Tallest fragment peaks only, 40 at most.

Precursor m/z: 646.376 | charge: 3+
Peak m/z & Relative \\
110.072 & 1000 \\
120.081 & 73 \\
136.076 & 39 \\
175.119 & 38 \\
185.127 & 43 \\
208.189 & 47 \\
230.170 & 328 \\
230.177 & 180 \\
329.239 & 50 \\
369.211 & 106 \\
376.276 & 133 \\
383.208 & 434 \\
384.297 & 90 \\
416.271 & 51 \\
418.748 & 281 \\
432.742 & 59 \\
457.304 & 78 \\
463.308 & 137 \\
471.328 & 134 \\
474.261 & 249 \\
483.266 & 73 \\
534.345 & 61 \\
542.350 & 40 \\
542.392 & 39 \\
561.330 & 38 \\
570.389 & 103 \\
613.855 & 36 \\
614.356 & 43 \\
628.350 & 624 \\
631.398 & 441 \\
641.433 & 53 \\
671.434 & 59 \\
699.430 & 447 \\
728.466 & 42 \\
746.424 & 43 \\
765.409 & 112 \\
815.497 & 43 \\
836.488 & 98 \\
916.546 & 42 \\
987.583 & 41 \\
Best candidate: (+229.16)-VSPDHVTLLDPASK(+229.16)
Posterior probability: 0.99
Mods: a TMT 6/10/11-plex tag on the N-terminus and a TMT 6/10/11-plex tag on K14
Chemical formula: C81[13C]8H147N19[15N]2O26
Calculated monoisotopic mass: 1936.1035 Da
Matched intensity: 63%
Bonds covered: 11 of 13
Protein: Epidermal growth factor receptor kinase substrate 8-like protein 1 (EPS8L1, Q8TE68)
Organism: Homo sapiens
Measured neutral mass: 1936.106 Da
Order not fixed by the main ion series: P3-D4
Interpreted peaks:
  110.072 Imm-H
  230.170 cleaved tag
  329.239 b(1)
  376.276 y(1)
  383.208 b(5) 2+
  416.271 b(2)
  432.742 b(6) 2+
  463.308 y(2)
  474.261 b(7)-H2O 2+
  483.266 b(7) 2+
  534.345 y(3)
  628.350 b(4)
  631.398 y(4)
  746.424 y(5)
  765.409 b(5)

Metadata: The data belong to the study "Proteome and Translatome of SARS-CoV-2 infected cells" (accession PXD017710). The biological source of the sample is Homo sapiens. The sample: run type: fraction series; material: cells; fraction: 7. Cleavage enzyme: trypsin. Peptides were fragmented with HCD and the spectra were recorded on Q Exactive HF.